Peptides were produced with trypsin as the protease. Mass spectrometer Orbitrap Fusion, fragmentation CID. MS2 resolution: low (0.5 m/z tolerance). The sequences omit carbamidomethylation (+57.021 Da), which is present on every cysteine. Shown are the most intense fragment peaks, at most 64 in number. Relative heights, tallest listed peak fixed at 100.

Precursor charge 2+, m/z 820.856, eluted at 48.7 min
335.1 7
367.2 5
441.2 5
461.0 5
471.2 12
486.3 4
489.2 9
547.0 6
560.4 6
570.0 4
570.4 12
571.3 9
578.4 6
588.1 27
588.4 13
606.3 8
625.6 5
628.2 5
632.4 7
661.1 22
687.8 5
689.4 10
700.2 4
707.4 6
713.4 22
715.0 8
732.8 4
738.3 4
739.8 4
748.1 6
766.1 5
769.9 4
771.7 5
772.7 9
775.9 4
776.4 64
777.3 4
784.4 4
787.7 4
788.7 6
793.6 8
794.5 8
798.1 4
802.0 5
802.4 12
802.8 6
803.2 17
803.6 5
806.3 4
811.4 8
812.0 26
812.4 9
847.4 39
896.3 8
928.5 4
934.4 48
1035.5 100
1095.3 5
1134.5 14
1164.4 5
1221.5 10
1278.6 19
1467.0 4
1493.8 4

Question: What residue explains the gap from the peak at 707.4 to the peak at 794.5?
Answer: A difference of 87.1 is observed; it matches serine (S), residue mass 87.0.

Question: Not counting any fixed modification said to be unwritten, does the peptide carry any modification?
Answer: No modification to report.

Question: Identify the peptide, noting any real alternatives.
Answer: GSAFGSVTSADDNQER [very strong]

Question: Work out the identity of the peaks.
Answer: 335.1 -> a4, 489.2 -> b6-H2O, 578.4 -> a7, 588.4 -> b7-H2O, 606.3 -> b7, 661.1 -> y5, 689.4 -> b8-H2O, 707.4 -> b8, 713.4 -> y13 2+, 776.4 -> y6, 777.3 -> y6 isotope, 794.5 -> b9, 812.0 -> precursor-H2O 2+, 847.4 -> y7, 934.4 -> y8, 1035.5 -> y9, 1134.5 -> y10, 1221.5 -> y11, 1278.6 -> y12

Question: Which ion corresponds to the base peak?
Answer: Peak m/z 1035.5 -> y9: the last 9 residues (TSADDNQER), charge 1+.

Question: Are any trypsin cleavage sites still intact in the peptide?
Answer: No missed sites.